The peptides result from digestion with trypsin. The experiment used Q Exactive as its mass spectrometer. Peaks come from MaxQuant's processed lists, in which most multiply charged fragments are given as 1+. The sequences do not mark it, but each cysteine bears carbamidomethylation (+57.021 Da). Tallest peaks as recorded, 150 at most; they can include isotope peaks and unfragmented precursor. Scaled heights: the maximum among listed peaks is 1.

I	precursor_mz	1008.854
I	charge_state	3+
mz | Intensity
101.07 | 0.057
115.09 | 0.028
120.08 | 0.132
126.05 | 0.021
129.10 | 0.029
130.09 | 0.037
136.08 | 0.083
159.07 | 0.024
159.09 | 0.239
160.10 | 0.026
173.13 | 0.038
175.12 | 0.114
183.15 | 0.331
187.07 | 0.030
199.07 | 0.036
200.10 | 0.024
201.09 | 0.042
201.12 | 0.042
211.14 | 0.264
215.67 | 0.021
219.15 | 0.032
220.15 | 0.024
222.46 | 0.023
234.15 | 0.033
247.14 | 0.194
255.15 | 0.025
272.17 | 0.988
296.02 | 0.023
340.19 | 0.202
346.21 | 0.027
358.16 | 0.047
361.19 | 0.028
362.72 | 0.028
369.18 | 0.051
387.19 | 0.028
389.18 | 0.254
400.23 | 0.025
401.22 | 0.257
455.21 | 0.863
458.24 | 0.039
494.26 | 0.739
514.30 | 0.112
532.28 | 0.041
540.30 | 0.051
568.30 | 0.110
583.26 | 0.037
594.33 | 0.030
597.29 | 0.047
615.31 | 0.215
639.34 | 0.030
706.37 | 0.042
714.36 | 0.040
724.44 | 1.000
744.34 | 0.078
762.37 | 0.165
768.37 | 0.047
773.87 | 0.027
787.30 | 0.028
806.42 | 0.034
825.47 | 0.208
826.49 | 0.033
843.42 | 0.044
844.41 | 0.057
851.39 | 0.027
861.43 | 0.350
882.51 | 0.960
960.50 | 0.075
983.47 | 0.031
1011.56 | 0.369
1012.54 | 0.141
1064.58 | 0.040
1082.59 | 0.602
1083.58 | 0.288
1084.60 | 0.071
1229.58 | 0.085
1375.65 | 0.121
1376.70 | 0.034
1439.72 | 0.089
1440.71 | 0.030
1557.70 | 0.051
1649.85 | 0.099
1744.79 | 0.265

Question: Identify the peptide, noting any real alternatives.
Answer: FVVGETEVVDTAQPIEDIAEGTPLLEPR (almost certain)

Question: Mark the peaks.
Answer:
175.12	y1 +R
272.17	y2 +P
401.22	y3 +E
514.30	y4 +L
724.44	y6 +PL
362.72	y6++
825.47	y7 +T
882.51	y8 +G
1011.56	y9 +E
1082.59	y10 +A
1439.72	y13 +EDI
247.14	b2 +FV
346.21	b3 +V
532.28	b5 +GE
762.37	b7 +TE
861.43	b8 +V
960.50	b9 +V
255.15	y2-NH3
1064.58	y10-H2O
615.31	b6-H2O
843.42	b8-H2O
219.15	a2
183.15	internal-PI-CO
187.07	internal-GE
200.10	internal-AQ
201.09	internal-AE
211.14	internal-PI
340.19	internal-PIE
358.16	internal-IED
387.19	internal-VGET
455.21	internal-PIED
568.30	internal-PIEDI
639.34	internal-PIEDIA
101.07	imm(Q)
120.08	imm(F)

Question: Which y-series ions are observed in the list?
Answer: y1, y2, y3, y4, y6, y7, y8, y9, y10 and y13.

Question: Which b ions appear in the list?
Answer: b2, b3, b5, b7, b8 and b9.

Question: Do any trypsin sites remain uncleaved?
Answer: No missed cleavages.

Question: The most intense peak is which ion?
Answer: The m/z 724.44 peak is y6, meaning the last 6 residues (PLLEPR), charge 1+.